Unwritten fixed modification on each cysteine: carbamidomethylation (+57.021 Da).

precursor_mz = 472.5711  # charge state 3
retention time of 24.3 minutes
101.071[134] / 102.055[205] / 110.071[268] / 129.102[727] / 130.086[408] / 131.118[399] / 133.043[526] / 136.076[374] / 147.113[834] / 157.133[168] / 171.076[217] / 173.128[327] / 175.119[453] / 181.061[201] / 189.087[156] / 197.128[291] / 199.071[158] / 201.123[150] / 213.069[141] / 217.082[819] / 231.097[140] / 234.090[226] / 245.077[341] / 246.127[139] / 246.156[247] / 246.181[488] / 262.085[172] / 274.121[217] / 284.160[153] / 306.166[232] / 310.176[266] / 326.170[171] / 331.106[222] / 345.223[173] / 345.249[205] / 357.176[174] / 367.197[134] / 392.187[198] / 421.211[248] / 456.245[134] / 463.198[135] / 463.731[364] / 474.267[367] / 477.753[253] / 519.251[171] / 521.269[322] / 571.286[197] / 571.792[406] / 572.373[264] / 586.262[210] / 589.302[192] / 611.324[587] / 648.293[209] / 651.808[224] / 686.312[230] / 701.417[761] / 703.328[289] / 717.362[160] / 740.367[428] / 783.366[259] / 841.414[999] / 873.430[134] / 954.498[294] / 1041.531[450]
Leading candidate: unknown

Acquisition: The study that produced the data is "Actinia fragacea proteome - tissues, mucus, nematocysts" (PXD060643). Origin (species): Actinia fragacea. Recorded for this sample: material: nematocysts; extract: SDT buffer protein extract, trypsin digest. Proteolysis was carried out with trypsin. The experiment used Q Exactive HF as its mass spectrometer.